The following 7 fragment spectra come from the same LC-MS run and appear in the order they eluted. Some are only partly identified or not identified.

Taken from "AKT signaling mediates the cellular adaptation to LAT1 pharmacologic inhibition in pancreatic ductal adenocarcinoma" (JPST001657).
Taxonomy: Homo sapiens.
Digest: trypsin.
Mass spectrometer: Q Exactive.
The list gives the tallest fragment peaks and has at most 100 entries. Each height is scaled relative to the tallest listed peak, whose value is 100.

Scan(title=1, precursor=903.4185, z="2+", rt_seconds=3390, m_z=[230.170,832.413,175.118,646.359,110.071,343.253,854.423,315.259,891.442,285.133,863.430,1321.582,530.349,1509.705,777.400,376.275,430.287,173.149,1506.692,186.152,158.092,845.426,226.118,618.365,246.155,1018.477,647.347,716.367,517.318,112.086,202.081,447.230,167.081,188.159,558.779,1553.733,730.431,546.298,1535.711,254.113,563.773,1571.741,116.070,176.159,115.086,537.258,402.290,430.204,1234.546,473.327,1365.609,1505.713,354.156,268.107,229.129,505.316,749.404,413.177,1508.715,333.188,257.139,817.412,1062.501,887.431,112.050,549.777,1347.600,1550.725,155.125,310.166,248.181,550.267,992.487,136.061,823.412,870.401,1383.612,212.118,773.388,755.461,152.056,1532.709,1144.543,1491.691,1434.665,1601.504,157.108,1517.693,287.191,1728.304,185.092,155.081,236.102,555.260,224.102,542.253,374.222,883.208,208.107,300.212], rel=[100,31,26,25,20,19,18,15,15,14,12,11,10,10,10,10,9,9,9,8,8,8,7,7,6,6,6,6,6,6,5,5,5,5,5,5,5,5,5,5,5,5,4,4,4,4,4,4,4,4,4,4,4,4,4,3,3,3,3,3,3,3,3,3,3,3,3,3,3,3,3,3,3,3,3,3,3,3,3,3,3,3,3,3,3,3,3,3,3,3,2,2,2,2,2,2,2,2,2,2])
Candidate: (+229.16)-LSSEMNTS(+79.97)TVNSAR
Estimated confidence: 95%
Mass error: -0.3 ppm
Precursor neutral mass: 1804.822 Da
Order not fixed by the main ion series: none
Fragment ions: 230.170 cleaved tag, 175.118 y(1), 646.359 b(4), 343.253 b(1), 854.423 precursor-H3PO4++, 315.259 a(1), 891.442 b(6), 777.400 b(5), 430.287 b(2), 158.092 y(1)-NH3, 618.365 a(4), 246.155 y(2), 647.347 y(6), 716.367 y(7)-H3PO4, 517.318 b(3), 112.086 immonium R-NH3, 447.230 y(4), 546.298 y(5), 402.290 a(2), 430.204 y(4)-NH3, 1365.609 y(13)-H3PO4, 229.129 y(2)-NH3, 749.404 a(5), 333.188 y(3), 817.412 y(8)-H3PO4, 1062.501 y(10)-H3PO4, 992.487 b(7), 157.108 y(1)-H2O

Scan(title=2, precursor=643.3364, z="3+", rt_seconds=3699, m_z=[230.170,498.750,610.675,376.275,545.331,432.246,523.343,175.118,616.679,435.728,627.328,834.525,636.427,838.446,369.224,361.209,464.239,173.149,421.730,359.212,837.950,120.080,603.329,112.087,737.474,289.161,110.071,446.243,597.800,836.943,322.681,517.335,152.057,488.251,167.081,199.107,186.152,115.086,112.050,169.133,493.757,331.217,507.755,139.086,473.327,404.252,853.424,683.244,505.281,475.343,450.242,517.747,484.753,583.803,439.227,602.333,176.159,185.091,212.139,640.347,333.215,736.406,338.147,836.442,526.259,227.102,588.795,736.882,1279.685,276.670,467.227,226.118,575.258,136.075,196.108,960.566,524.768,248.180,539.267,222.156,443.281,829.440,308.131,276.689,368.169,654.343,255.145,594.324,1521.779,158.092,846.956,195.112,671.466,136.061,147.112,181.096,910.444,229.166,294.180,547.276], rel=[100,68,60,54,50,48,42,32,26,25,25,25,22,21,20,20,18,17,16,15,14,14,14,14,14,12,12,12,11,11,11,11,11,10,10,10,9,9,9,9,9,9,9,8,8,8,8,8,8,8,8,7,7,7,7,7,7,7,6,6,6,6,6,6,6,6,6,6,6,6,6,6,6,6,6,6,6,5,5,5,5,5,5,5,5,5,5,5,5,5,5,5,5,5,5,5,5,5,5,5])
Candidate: (+229.16)-EERPEGS(+79.97)PTLFK(+229.16)
Estimated confidence: 99%
Mass error: +0.8 ppm
Precursor neutral mass: 1926.987 Da
Order not fixed by the main ion series: P4-E5
Fragment ions: 230.170 cleaved tag, 498.750 b(7)-H3PO4++, 610.675 precursor-H3PO4+++, 376.275 y(1), 523.343 y(2), 435.728 b(5)++, 627.328 b(3)-NH3, 834.525 y(5), 636.427 y(3), 464.239 b(6)++, 359.212 b(1), 120.080 immonium F, 112.087 immonium R-NH3, 737.474 y(4), 597.800 b(9)-H3PO4++, 322.681 b(3)++, 488.251 b(2), 331.217 a(1), 853.424 b(5)-NH3, 736.406 y(11)-H3PO4++, 960.566 y(7)-H3PO4, 654.343 b(10)-H3PO4++, 910.444 b(6)-NH3, 547.276 b(8)-H3PO4++

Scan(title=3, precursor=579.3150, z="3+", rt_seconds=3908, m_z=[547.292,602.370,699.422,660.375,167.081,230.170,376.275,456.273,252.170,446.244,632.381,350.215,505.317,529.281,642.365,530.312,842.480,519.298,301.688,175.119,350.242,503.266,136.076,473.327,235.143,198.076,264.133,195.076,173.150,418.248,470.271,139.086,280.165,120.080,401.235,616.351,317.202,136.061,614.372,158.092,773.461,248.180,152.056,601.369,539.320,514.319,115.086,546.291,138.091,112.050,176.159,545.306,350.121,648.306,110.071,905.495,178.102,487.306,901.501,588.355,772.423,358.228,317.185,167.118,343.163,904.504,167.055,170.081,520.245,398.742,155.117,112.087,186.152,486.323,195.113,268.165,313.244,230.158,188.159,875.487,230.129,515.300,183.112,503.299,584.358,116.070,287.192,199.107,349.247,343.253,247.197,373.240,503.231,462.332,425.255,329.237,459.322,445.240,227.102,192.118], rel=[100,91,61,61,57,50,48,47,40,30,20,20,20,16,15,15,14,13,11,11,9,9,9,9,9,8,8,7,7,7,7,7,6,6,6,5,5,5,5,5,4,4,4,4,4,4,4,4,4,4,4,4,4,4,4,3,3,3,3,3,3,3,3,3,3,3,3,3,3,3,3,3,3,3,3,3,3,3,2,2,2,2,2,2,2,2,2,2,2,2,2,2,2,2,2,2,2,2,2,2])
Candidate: (+229.16)-SETILS(+79.97)PPPEK(+229.16)
Estimated confidence: 99%
Mass error: +1.2 ppm
Precursor neutral mass: 1734.923 Da
Order not fixed by the main ion series: none
Fragment ions: 547.292 b(3), 602.370 y(3), 699.422 y(4), 660.375 b(4), 230.170 cleaved tag, 376.275 y(1), 446.244 b(2), 632.381 a(4), 350.215 y(4)++, 505.317 y(2), 529.281 b(3)-H2O, 642.365 b(4)-H2O, 842.480 b(6)-H3PO4, 519.298 a(3), 301.688 y(3)++, 418.248 a(2), 317.202 b(1), 773.461 b(5), 487.306 y(2)-H2O, 167.118 internal PP-CO, 398.742 y(5)++, 195.113 internal PP, 584.358 y(3)-H2O, 199.107 internal PE-CO, 227.102 internal PE

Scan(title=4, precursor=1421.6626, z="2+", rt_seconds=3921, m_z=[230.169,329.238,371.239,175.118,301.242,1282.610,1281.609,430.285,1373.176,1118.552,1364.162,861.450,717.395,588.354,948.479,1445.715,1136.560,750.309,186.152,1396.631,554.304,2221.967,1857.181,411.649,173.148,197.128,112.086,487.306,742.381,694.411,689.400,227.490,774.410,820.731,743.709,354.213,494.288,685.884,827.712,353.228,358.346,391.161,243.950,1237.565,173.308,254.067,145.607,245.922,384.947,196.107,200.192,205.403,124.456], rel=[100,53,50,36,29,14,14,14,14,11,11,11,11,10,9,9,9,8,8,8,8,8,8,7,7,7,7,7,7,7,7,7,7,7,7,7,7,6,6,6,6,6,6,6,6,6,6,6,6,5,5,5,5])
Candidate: (+229.16)-VTGTEGSSSTLVDYTSTSSTGGS(+79.97)PVR
Estimated confidence: 95%
Mass error: -0.5 ppm
Precursor neutral mass: 2841.311 Da
Order not fixed by the main ion series: S9-T10, L11-S23, P24-V25
Fragment ions: 230.169 cleaved tag, 329.238 b(1), 371.239 y(3), 175.118 y(1), 301.242 a(1), 1282.610 y(13)-H3PO4 iso1, 1281.609 y(13)-H3PO4, 430.285 b(2), 1118.552 b(10)-H2O, 861.450 b(7), 717.395 b(5), 588.354 b(4), 948.479 b(8), 1445.715 b(13)-H2O, 1136.560 b(10), 1396.631 y(14)-H3PO4, 554.304 y(6)-H3PO4, 197.128 internal PV, 112.086 immonium R-NH3, 487.306 b(3), 742.381 y(8)-H3PO4, 689.400 a(5), 774.410 b(6), 354.213 y(3)-NH3, 353.228 y(3)-H2O

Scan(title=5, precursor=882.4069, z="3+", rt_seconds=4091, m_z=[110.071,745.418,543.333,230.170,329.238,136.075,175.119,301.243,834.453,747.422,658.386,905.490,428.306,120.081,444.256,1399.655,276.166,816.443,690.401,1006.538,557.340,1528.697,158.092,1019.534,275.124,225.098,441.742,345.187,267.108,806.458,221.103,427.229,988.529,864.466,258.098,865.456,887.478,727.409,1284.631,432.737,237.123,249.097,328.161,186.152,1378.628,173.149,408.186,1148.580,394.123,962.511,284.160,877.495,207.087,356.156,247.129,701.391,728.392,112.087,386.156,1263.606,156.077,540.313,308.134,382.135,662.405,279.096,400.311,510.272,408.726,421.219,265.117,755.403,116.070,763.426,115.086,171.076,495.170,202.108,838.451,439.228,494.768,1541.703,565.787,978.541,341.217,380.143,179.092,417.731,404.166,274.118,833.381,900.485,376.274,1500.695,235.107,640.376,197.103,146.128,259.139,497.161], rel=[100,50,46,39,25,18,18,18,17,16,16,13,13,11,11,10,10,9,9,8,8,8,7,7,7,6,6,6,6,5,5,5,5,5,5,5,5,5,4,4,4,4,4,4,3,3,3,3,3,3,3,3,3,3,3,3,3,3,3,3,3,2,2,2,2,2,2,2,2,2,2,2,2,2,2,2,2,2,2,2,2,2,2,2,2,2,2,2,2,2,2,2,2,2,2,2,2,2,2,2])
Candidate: (+229.16)-VVDFGSATYDDEHHSTLVS(+79.97)TR
Estimated confidence: 98%
Mass error: -0.8 ppm
Precursor neutral mass: 2644.199 Da
Order not fixed by the main ion series: Y9-D10, H14-T16, L17-S19
Fragment ions: 110.071 immonium H, 745.418 y(7)-H3PO4, 543.333 b(3), 230.170 cleaved tag, 329.238 b(1), 136.075 immonium Y, 175.119 y(1), 301.243 a(1), 834.453 b(6), 747.422 b(5), 658.386 y(6)-H3PO4, 905.490 b(7), 428.306 b(2), 120.081 immonium F, 444.256 y(4)-H3PO4, 1399.655 b(11), 276.166 y(2), 816.443 b(6)-H2O, 690.401 b(4), 1006.538 b(8), 557.340 y(5)-H3PO4, 1528.697 b(12), 158.092 y(1)-NH3, 1019.534 y(9)-H3PO4, 275.124 internal HH, 225.098 internal HS, 441.742 y(8)-H3PO4++, 345.187 y(3)-H3PO4, 267.108 internal EH, 806.458 a(6), 988.529 b(8)-H2O, 887.478 b(7)-H2O, 1284.631 b(10), 237.123 internal TY-CO, 249.097 internal EH-H2O, 328.161 y(5)++, 1378.628 y(12)-H3PO4, 1148.580 y(10)-H3PO4, 394.123 internal YDD, 877.495 a(7), 207.087 internal HS-H2O, 247.129 internal HH-CO, 112.087 immonium R-NH3, 386.156 internal EHH-H2O, 1263.606 y(11)-H3PO4, 382.135 internal DEH, 662.405 a(4), 279.096 internal YD, 400.311 a(2), 510.272 y(9)-H3PO4++, 265.117 internal TY, 495.170 internal TYDD, 439.228 internal HSTL, 1541.703 y(13)-H3PO4, 978.541 a(8), 380.143 internal TYD, 404.166 internal EHH, 833.381 b(13)++, 1500.695 a(12), 197.103 internal HS-CO, 259.139 y(2)-NH3, 497.161 internal DDEH

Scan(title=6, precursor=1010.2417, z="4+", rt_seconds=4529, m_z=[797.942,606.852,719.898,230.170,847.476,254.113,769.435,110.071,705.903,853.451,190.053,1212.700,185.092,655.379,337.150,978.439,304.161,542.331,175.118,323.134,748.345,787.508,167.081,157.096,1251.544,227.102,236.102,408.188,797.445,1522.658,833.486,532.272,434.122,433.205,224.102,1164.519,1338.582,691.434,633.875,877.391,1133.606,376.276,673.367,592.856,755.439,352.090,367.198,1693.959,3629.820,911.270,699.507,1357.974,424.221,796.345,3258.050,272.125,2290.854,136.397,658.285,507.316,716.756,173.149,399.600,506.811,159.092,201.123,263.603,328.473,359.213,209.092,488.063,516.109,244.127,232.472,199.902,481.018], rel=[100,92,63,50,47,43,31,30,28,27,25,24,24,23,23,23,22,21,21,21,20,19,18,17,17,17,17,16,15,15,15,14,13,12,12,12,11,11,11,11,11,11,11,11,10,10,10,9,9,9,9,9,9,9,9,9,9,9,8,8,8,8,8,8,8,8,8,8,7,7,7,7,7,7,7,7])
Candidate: (+229.16)-EAK(+229.16)PGAAEPEVGVPSSLSPSS(+79.97)PSSSWTETDVEER
Estimated confidence: 75%
Competing matches: (+229.16)-EAK(+229.16)PGAAEPEVGVPSSLS(+79.97)PSSPSSSWTETDVEER, probability 10%
Localization is not certain.
Precursor neutral mass: 4036.938 Da
Fragment ions under the best match: 797.942 b(12)++, 606.852 b(8)++, 719.898 b(10)++, 230.170 cleaved tag, 847.476 b(13)++, 254.113 internal AAE-H2O, 769.435 b(11)++, 1212.700 b(8), 185.092 internal PS, 655.379 b(9)++, 978.439 y(8), 304.161 y(2), 542.331 b(7)++, 175.118 y(1), 748.345 y(6), 787.508 b(3), 167.081 internal PS-H2O, 157.096 internal VG, 1251.544 y(10), 227.102 internal EP, 1522.658 y(13), 532.272 y(4), 433.205 y(3), 1164.519 y(9), 1338.582 y(11), 877.391 y(7), 352.090 internal PSS(+79.97), 1693.959 b(13), 796.345 y(14)-H3PO4++, 272.125 internal AAE, 507.316 b(6)++ iso1, 506.811 b(6)++, 159.092 immonium W, 201.123 internal SL, 359.213 b(1), 209.092 internal EP-H2O

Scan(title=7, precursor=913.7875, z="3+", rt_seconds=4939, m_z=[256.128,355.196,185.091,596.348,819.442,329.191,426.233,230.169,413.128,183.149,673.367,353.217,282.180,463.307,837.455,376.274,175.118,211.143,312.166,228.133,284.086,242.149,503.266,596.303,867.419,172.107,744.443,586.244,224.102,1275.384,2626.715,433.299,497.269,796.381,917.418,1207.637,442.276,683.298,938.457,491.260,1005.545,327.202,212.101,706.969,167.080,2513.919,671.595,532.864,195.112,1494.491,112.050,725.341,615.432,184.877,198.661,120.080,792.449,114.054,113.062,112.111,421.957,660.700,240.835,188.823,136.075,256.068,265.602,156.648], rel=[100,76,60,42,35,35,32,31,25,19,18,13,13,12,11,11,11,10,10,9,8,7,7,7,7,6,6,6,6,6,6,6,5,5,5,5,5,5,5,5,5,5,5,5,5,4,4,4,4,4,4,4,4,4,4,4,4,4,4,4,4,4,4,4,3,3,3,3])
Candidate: (+42.01)-AAAVAAPLAAGGEEAAATTS(+79.97)VPGSPGLPGR
Estimated confidence: 55%
Competing matches: (+42.01)-AAAVAAPLAAGGEEAAATTSVPGS(+79.97)PGLPGR, probability 30%; something else, probability 15%
Localization is not certain.
Precursor neutral mass: 2738.341 Da
Fragment ions under the best match: 256.128 b(3), 355.196 b(4), 185.091 b(2), 596.348 y(6), 819.442 y(9)-H2O, 329.191 y(3), 426.233 b(5), 183.149 internal PL-CO, 353.217 internal AAPL, 282.180 internal APL, 837.455 y(9), 175.118 y(1), 211.143 internal PL, 312.166 y(3)-NH3, 228.133 a(3), 242.149 internal AAV, 497.269 b(6), 917.418 y(19)++, 1207.637 y(13)-H3PO4, 442.276 y(4), 1005.545 y(11)-H3PO4, 327.202 a(4), 167.080 b(2)-H2O, 114.054 b(1)